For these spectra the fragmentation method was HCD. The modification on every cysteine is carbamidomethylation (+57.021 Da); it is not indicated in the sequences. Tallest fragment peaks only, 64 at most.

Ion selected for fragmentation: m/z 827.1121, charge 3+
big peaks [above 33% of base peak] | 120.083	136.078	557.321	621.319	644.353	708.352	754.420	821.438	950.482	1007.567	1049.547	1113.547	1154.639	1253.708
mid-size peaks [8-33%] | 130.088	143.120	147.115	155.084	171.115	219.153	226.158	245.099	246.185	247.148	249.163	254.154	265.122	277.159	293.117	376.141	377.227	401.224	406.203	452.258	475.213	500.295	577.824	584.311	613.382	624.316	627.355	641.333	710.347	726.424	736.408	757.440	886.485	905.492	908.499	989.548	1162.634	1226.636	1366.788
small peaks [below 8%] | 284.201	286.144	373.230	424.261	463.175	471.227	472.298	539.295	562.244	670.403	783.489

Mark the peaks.
147.115 -> y1; 246.185 -> y2; 377.227 -> y3; 621.319 -> y5; 708.352 -> y6; 821.438 -> y7; 950.482 -> y8; 1113.547 -> y9; 1226.636 -> y10; 171.115 -> b2; 284.201 -> b3; 584.311 -> b6; 641.333 -> b7; 754.420 -> b8; 908.499 -> b10; 1007.567 -> b11; 1154.639 -> b12; 1253.708 -> b13; 1366.788 -> b14; 130.088 -> y1-NH3; 557.321 -> y5-CH4SO; 644.353 -> y6-CH4SO; 757.440 -> y7-CH4SO; 886.485 -> y8-CH4SO; 1049.547 -> y9-CH4SO; 1162.634 -> y10-CH4SO; 736.408 -> b8-H2O; 989.548 -> b11-H2O; 143.120 -> a2; 726.424 -> a8; 155.084 -> PG internal; 219.153 -> VF-CO internal; 245.099 -> PM(+15.99) internal; 247.148 -> VF internal; 249.163 -> LY-CO internal; 254.154 -> PGV internal; 265.122 -> YE-CO internal; 277.159 -> LY internal; 286.144 -> LGD internal; 293.117 -> YE internal; 376.141 -> PM(+15.99)M internal; 401.224 -> PGVF internal; 406.203 -> LYE internal; 463.175 -> SPM(+15.99)M internal; 475.213 -> PM(+15.99)MV internal; 500.295 -> PGVFV internal; 613.382 -> PGVFVL internal; 120.083 -> immonium F; 136.078 -> immonium Y

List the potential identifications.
{"GLLGDQGLPGVFVLYELSPM(+15.99)MVK": "95%"}

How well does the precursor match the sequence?
The error is +9.8 ppm relative to the theoretical m/z of 827.1040.

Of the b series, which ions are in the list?
b2, b3, b6, b7, b8, b10, b11, b12, b13 and b14.

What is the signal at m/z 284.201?
Peak at m/z 284.201, assigned b3: the first 3 residues (GLL), charge 1+.

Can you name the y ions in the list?
y1, y2, y3, y5, y6, y7, y8, y9 and y10.